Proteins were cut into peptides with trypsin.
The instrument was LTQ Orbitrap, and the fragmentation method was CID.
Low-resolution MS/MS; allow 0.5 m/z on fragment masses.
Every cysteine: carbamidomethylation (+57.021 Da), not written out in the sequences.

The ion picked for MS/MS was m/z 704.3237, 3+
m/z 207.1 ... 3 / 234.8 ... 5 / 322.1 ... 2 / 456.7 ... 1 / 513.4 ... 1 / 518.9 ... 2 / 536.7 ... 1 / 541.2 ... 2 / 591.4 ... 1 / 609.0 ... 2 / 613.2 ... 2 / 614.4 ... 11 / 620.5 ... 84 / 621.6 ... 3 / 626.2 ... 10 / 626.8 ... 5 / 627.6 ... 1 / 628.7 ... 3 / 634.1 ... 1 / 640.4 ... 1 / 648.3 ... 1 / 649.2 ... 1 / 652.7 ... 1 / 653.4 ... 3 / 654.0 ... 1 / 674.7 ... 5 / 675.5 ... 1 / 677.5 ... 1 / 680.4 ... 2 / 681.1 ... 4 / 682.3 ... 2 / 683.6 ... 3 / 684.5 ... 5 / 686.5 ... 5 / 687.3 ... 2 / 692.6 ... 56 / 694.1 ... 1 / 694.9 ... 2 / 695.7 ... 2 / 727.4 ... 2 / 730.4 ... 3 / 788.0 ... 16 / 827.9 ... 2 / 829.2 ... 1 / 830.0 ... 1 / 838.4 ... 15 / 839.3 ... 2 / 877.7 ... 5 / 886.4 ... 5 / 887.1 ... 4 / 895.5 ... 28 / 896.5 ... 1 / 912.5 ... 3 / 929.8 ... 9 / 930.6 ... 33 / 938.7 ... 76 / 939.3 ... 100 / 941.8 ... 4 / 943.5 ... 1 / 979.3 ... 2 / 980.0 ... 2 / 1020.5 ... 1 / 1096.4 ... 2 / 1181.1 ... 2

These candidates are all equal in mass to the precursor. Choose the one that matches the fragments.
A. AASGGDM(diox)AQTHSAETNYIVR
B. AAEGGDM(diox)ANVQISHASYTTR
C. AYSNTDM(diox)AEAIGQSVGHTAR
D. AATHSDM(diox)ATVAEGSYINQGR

C

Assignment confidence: 90%
Matched peaks: {"y18++": 939.3, "b13++": 692.6, "y17++": 895.5, "y15++": 788.0, "y16++ or y8-NH3": 838.4, "y18-H2O++": 929.8, "b8": 886.4, "a2": 207.1, "y14++": 730.4, "b12++": 628.7, "y9": 912.5, "y5": 541.2}